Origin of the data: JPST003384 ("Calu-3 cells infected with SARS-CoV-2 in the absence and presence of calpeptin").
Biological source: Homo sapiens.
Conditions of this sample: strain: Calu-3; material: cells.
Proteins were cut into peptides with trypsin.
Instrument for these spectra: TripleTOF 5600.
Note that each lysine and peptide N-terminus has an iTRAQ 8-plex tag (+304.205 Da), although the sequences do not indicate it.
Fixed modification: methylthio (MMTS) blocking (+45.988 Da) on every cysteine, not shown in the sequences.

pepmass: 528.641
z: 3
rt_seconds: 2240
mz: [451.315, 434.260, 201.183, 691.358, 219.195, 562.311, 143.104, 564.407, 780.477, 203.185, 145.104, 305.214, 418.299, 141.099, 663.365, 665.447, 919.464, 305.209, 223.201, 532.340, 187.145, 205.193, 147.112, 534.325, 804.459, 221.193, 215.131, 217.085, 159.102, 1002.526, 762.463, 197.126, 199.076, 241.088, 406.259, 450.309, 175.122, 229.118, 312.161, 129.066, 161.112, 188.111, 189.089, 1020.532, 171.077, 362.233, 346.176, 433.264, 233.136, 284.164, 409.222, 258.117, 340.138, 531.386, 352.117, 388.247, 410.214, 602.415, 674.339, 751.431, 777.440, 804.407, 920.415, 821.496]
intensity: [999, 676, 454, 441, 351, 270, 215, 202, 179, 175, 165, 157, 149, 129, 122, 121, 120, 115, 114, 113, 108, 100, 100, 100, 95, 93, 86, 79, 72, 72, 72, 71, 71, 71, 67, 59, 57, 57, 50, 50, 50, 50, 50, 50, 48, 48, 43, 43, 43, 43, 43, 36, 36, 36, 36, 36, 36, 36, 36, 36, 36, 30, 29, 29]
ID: EQELDTLK (near certain)
Modifications: only the fixed ones; Matched intensity: 47%; Cleavages seen: 7 of 7; Residues the ladder does not order: none
Fragment annotation: 229.12 int(LD); 305.21 whole tag; 406.26 a1; 434.26 b1; 451.32 y1; 534.33 a2; 562.31 b2; 564.41 y2; 663.37 a3; 665.45 y3; 674.34 b3-NH3; 691.36 b3; 762.46 y4-H2O; 780.48 y4; 919.46 b5; 1020.53 b6